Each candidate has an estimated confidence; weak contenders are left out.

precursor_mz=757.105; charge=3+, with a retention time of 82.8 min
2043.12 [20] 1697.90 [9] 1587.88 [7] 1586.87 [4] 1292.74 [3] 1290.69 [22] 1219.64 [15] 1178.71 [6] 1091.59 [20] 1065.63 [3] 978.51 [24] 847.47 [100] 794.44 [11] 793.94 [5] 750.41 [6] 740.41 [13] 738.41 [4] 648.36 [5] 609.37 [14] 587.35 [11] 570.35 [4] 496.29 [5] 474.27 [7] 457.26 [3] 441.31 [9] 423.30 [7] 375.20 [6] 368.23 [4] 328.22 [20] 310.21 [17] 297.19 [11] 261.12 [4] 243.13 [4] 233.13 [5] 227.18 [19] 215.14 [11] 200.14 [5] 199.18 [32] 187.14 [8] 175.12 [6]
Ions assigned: 175.12 [y1], 375.20 [y3], 474.27 [y4], 587.35 [y5], 750.41 [y6], 847.47 [y7], 978.51 [y8], 1091.59 [y9], 1219.64 [y10], 1290.69 [y11], 1586.87 [y14], 793.94 [y14^2], 2043.12 [y18], 227.18 [b2], 328.22 [b3], 441.31 [b4], 1178.71 [b11], 1697.90 [y15-18], 310.21 [b3-18], 423.30 [b4-18], 199.18 [a2], 187.14 [int. IT-28], 200.14 [int. AK], 215.14 [int. IT], 233.13 [int. PY-28], 243.13 [int. LE], 261.12 [int. PY], 297.19 [int. PAK], 368.23 [int. PAKA], 457.26 [int. TLLE], 496.29 [int. PAKAQ], 609.37 [int. PAKAQL], 1587.88 [y14 M+1]
Match: IITLLEPAKAQLMPYLVAER
Match probability: 99%
Chemical formula: C105H177N25O28S
Calculated monoisotopic mass: 2268.2916 Da
Intensity explained: 91%
Backbone bonds with an ion: 14 of 19
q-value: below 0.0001
From protein: Amine oxidase (SMACR_08598, A0A8S8ZVK4)
Position in protein: 71-90
Residues the ladder does not order: L5-E6, P7-K9, A18-E19

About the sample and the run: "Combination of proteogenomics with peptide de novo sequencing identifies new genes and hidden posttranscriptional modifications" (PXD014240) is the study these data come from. Species: Sordaria macrospora. Sample conditions: strain: R19027 (wild type); genotype: wild type; genome: PRJNA391581; material: mycelium; time: 7 days; medium: BMM liquid medium; method: trypsin digestion, pH 8. Cleaved with trypsin.